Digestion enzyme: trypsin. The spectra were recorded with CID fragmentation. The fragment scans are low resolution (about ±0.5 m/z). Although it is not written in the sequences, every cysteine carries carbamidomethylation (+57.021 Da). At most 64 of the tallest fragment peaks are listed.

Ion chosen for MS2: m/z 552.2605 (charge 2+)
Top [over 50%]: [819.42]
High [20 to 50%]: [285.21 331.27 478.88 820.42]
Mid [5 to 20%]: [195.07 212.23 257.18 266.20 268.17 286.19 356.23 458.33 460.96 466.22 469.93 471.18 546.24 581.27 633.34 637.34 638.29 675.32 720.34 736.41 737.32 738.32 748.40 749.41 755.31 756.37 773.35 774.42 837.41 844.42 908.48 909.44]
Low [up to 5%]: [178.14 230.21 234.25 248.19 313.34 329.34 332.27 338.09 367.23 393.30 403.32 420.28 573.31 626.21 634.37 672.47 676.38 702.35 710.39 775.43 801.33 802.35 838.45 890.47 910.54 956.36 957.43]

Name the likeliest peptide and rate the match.
FHADNSTPSK, secure

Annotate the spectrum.
234.25 (y2), 331.27 (y3), 633.34 (y6), 748.40 (y7), 819.42 (y8), 478.88 (y9++), 285.21 (b2), 356.23 (b3), 471.18 (b4), 773.35 (b7), 801.33 (y8-H2O), 469.93 (y9-H2O++), 268.17 (b2-NH3), 755.31 (b7-H2O), 257.18 (a2), 634.37 (y6 isotope), 749.41 (y7 isotope), 820.42 (y8 isotope)

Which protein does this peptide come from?
Esterase (B9G79_14775, A0A1Z3NB82, Bdellovibrio bacteriovorus), residues 62 to 71.

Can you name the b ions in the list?
b2, b3, b4 and b7.

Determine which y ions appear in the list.
y2, y3, y6, y7, y8 and y9.

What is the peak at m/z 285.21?
The ion at m/z 285.21 is b2, corresponding to the first 2 residues (FH), charge 1+.